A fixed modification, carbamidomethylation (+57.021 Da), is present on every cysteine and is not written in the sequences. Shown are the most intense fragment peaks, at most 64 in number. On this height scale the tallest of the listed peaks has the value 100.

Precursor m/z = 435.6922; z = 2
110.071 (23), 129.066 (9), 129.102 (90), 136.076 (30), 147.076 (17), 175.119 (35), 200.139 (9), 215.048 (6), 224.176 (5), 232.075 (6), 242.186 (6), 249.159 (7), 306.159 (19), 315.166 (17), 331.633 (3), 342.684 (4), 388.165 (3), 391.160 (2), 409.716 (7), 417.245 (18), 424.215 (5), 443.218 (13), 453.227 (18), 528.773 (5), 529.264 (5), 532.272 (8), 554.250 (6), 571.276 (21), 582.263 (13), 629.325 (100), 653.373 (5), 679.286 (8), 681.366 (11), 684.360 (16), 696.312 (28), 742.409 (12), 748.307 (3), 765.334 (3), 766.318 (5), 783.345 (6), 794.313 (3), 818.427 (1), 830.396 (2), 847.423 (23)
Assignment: SSNEFMR
Confidence in the match: almost certain, 99%
Mods: none; Calculated mass: 869.3702 Da; Matched intensity: 22%; Cleavages seen: 5 of 6; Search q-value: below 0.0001; Species: Homo sapiens
Peak identities:
110.071 23 n/a
129.066 9 n/a
129.102 90 n/a
136.076 30 n/a
147.076 17 a2
175.119 35 y1
200.139 9 n/a
215.048 6 n/a
224.176 5 n/a
232.075 6 n/a
242.186 6 n/a
249.159 7 n/a
306.159 19 y2
315.166 17 n/a
331.633 3 n/a
342.684 4 n/a
388.165 3 n/a
391.160 2 int NEF
409.716 7 n/a
417.245 18 n/a
424.215 5 n/a
443.218 13 n/a
453.227 18 y3
528.773 5 n/a
529.264 5 n/a
532.272 8 n/a
554.250 6 n/a
571.276 21 n/a
582.263 13 n/a
629.325 100 n/a
653.373 5 n/a
679.286 8 y5-NH3
681.366 11 n/a
684.360 16 n/a
696.312 28 y5
742.409 12 n/a
748.307 3 n/a
765.334 3 y6-H2O
766.318 5 y6-NH3
783.345 6 y6
794.313 3 n/a
818.427 1 n/a
830.396 2 n/a
847.423 23 n/a

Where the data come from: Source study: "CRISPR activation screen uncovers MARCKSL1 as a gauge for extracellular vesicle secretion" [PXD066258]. The sample was obtained from Homo sapiens. The enzyme used for digestion was trypsin. Fragmentation | HCD.